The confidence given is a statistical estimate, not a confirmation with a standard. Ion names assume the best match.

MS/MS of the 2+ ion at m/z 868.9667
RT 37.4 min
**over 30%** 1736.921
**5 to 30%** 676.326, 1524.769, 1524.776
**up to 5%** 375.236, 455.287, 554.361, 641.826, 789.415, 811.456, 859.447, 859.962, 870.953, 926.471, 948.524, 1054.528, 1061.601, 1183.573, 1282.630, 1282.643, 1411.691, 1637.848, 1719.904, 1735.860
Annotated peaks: y3 +TVR (375.236) | y6 +GED (676.326) | y7 +I (789.415) | y8 +H (926.471) | y9 +Q (1054.528) | y10 +E (1183.573) | y11 +V (1282.643) | y11²⁺ (641.826) | y12 +E (1411.691) | y13 +L (1524.769) | y14 +I (1637.848) | b4 (455.287) | b5 +V (554.361) | b7 +EQ (811.456) | b8 +H (948.524) | b9 +I (1061.601) | p-H2O²⁺ (859.962) | p (1736.921)
Peptide call: VILEVEQHIGEDTVR
Confidence: 99%
Alternative assignments: none in contention
PTMs: none | Monoisotopic mass: 1735.9105 Da | Error: +4.8 ppm | Share of listed intensity explained: 91% | Backbone bonds with an ion: 10 of 14 | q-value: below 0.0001 | Protein match: ATP synthase subunit beta (atpD, A0A3M7TGU0) | Protein positions: 44-58 | Taxon: Chryseobacterium nematophagum | Residues whose order the peaks leave open: G10-D12, T13-R15

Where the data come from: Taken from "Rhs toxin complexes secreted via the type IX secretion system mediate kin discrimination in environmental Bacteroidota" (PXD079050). Derived from Chryseobacterium nematophagum. The digest was prepared with trypsin. Acquisition instrument: timsTOF HT.